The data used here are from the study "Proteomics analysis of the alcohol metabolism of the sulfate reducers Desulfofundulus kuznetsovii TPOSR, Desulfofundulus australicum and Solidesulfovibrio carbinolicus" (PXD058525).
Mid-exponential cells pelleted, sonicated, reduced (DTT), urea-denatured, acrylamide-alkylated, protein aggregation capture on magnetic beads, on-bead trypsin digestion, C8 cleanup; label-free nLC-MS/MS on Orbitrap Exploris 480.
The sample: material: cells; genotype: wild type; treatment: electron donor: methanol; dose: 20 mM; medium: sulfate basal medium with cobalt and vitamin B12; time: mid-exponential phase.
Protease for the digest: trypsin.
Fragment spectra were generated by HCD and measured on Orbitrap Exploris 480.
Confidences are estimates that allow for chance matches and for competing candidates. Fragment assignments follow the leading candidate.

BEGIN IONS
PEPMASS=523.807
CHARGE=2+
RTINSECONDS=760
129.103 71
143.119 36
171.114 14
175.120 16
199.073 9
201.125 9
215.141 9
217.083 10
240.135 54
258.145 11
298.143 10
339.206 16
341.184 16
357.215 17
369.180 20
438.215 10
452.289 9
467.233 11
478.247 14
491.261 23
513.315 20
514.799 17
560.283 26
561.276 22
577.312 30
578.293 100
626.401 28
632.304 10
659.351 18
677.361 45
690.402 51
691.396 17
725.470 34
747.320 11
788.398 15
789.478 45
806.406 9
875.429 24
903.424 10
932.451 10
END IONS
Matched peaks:
- y1, 175.120
- y4, 478.247
- y5, 577.312
- y6, 690.402
- y7, 789.478
- b2, 258.145
- b3, 357.215
- y5-CH4SO, 513.315
- y5-NH3, 560.283
- y6-CH4SO, 626.401
- y7-CH4SO, 725.470
- b2-H2O, 240.135
- b3-H2O, 339.206
- b4-H2O, 452.289
- prec-H2O^2, 514.799
Sequences that fit:
* EKVIVM[Oxidation]GVR: firm, 99%
Molecular formula: C45H83N13O13S; Monoisotopic mass: 1045.5954 Da; Cleavages seen: 5 of 8; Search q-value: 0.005